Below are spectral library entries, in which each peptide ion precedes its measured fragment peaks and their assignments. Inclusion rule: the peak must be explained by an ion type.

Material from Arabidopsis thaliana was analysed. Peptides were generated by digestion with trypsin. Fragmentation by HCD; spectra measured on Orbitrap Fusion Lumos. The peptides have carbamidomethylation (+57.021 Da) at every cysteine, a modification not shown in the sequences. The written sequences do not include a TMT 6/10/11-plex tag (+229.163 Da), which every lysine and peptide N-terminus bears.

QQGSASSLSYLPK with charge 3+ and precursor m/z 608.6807
136.0758:24 = immonium Y
183.1132:4 = internal-SL-H2O
201.1235:11 = internal-SL
230.1705:26 = cleaved tag
237.1683:9 = y2^2
376.2767:37 = y1
473.3297:100 = y2
586.4144:8 = y3
630.3424:8 = b4
701.3818:12 = b5
749.4778:4 = y4
788.4118:11 = b6
836.5109:4 = y5
857.4323:14 = b7-H2O
875.4448:14 = b7
988.5265:4 = b8
1057.5492:24 = b9-H2O
1075.5598:7 = b9
1220.6200:4 = b10-H2O
1238.6230:4 = b10
Match confidence: very high

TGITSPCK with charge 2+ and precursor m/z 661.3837
230.1704:100 = cleaved tag
303.2234:4 = a1
331.2185:6 = b1
376.2764:21 = y1
388.2396:9 = b2
473.3291:11 = a3
501.3235:14 = b3
536.3079:2 = y2
602.3720:13 = b4
633.3593:34 = y3
652.3770:7 = parent-H2O^2
689.4037:15 = b5
720.3918:15 = y4
768.4468:6 = b6-H2O
821.4393:16 = y5
946.4841:3 = b7
991.5445:10 = y7
Match confidence: very high

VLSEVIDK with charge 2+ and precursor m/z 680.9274
230.1708:100 = cleaved tag
301.2448:32 = a1
329.2400:68 = b1
376.2775:99 = y1
414.3294:7 = a2
442.3251:35 = b2
491.3051:27 = y2
529.3571:12 = b3
604.3893:20 = y3
658.4003:35 = b4
703.4599:22 = y4
757.4701:24 = b5
832.5036:13 = y5
870.5546:16 = b6
919.5357:33 = y6
985.5822:39 = b7
1032.6189:44 = y7
Match confidence: very high